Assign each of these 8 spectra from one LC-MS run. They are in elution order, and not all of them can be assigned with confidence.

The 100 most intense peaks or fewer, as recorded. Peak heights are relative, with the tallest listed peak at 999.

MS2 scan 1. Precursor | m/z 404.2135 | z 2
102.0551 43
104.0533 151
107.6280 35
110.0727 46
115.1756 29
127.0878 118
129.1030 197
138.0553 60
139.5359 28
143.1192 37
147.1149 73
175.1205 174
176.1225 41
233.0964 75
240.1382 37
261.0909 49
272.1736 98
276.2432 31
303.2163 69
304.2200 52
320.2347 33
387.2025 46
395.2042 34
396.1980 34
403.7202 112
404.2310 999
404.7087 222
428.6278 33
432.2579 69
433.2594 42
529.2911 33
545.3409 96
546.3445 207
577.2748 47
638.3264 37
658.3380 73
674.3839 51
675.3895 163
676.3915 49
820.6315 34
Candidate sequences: no peptide assigned

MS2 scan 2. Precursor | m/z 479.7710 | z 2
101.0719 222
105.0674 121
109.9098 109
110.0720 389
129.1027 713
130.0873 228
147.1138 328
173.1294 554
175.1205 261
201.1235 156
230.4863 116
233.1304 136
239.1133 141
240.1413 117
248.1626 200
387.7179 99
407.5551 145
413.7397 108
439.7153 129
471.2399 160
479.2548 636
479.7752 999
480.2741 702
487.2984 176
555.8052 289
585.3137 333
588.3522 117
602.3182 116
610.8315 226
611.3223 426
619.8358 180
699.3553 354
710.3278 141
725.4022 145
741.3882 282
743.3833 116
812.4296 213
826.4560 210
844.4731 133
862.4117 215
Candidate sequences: no confident match

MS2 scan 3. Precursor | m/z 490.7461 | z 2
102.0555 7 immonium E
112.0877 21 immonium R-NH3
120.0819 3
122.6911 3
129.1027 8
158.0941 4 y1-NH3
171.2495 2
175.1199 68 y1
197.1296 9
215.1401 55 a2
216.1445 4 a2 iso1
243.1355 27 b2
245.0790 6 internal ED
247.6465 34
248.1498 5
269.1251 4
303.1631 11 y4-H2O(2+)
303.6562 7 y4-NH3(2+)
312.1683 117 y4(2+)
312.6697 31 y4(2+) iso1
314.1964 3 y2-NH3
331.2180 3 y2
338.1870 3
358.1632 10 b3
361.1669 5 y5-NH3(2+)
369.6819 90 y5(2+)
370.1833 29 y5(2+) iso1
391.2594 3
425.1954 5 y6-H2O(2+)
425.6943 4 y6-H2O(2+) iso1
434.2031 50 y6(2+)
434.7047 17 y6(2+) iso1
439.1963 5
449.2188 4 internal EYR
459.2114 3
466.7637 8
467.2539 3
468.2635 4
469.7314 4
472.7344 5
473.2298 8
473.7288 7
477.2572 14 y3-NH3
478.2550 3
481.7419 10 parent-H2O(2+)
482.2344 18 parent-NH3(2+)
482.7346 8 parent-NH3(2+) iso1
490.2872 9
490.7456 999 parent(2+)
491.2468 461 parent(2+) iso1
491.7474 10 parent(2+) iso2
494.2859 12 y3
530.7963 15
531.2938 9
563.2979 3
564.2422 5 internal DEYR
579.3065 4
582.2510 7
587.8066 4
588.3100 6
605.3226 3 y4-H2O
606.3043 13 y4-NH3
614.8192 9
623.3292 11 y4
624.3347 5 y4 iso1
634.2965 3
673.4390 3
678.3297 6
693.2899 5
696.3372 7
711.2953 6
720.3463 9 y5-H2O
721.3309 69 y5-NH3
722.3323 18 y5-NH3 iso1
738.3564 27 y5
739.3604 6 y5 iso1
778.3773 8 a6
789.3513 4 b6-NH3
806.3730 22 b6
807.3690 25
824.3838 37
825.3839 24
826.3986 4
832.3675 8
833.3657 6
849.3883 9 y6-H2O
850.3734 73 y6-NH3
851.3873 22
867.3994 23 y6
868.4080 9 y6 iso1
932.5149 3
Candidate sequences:
#1 IEDEYRR | highly likely, 95%

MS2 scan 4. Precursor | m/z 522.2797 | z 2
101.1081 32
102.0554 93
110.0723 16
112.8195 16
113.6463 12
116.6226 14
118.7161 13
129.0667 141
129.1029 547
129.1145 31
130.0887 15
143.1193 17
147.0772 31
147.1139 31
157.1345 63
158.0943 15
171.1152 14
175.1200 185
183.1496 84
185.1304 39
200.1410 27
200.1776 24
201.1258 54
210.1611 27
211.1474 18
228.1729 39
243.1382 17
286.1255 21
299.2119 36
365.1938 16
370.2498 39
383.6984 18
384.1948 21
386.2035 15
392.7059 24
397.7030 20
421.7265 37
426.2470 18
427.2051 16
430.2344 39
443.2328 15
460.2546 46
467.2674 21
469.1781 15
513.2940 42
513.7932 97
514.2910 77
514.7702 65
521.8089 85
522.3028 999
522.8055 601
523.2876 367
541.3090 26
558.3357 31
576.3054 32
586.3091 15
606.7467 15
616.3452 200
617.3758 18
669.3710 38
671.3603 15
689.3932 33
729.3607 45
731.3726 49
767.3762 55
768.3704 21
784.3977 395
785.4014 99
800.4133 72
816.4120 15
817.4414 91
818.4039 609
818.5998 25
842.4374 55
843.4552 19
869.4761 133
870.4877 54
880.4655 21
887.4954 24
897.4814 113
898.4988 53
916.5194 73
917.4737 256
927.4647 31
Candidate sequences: no peptide assigned

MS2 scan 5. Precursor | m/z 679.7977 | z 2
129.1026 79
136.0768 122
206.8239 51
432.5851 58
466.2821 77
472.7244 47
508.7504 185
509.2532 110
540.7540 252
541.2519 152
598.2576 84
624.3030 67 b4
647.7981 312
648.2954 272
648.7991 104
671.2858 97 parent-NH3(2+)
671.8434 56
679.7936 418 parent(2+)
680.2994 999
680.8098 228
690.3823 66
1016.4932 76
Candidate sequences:
#1 [Acetyl]-MFFRNDDESR | less likely, 25%

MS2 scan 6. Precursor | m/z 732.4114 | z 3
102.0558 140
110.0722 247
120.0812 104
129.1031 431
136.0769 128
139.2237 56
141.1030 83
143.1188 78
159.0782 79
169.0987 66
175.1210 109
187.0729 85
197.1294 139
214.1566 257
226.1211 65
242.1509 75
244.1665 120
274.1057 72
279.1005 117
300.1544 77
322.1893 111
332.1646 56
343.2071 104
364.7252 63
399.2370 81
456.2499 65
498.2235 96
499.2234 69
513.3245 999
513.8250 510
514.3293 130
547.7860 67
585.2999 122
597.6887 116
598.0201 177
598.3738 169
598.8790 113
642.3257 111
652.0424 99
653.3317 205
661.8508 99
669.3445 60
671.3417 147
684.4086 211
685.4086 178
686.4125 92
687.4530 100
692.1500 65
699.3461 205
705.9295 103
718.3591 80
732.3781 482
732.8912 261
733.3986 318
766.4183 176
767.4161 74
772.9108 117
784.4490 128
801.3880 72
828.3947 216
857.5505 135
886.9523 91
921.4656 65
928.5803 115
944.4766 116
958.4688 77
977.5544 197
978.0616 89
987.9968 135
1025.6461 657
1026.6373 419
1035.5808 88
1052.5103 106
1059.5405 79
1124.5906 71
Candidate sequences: no confident match

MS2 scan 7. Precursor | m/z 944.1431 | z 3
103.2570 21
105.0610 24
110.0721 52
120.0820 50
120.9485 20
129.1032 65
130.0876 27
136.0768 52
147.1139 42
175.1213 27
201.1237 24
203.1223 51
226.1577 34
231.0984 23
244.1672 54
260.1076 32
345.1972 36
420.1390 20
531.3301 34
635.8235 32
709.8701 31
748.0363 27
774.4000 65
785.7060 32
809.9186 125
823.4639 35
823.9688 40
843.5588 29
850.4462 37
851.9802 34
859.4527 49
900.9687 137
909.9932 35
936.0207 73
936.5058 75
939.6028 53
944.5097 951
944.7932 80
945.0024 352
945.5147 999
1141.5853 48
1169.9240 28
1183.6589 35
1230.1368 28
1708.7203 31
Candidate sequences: no peptide assigned

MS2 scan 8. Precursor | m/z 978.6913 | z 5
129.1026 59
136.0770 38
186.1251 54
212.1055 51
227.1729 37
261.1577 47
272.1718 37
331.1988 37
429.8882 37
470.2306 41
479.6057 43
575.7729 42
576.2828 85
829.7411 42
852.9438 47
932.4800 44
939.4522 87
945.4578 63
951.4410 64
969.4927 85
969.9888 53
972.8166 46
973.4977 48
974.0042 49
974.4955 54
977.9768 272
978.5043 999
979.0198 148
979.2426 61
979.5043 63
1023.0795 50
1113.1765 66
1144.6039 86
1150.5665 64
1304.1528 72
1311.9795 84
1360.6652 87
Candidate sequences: not identified

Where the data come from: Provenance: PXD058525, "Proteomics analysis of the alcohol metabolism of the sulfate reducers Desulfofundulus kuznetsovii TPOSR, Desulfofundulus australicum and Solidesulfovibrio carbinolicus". Sample details: material: cells; genotype: wild type; treatment: electron donor: methanol; dose: 20 mM; medium: sulfate basal medium with cobalt and vitamin B12; time: mid-exponential phase. The protease used was trypsin. Fragment spectra were generated by HCD and measured on Orbitrap Exploris 480.